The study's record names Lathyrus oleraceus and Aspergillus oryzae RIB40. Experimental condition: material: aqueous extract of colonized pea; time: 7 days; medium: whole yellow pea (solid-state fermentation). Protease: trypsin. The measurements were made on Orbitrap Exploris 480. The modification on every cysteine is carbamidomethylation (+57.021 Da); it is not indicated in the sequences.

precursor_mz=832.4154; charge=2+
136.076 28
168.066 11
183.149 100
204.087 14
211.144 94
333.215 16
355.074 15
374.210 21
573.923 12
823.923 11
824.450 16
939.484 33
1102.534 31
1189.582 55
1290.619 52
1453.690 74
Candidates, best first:
* PLYTSYDASSFVSVK (prob. 99%)
Taxon: Aspergillus oryzae
Observed mass: 1662.816 Da
Residues the ladder does not order: P1-L2, A8-V12, S13-K15
Fragment annotation:
136.076 28 immonium Y
168.066 11 none
183.149 100 a(2)
204.087 14 none
211.144 94 b(2)
333.215 16 y(3)
355.074 15 none
374.210 21 b(3)
573.923 12 none
823.923 11 none
824.450 16 y(8)
939.484 33 y(9)
1102.534 31 y(10)
1189.582 55 y(11)
1290.619 52 y(12)
1453.690 74 y(13)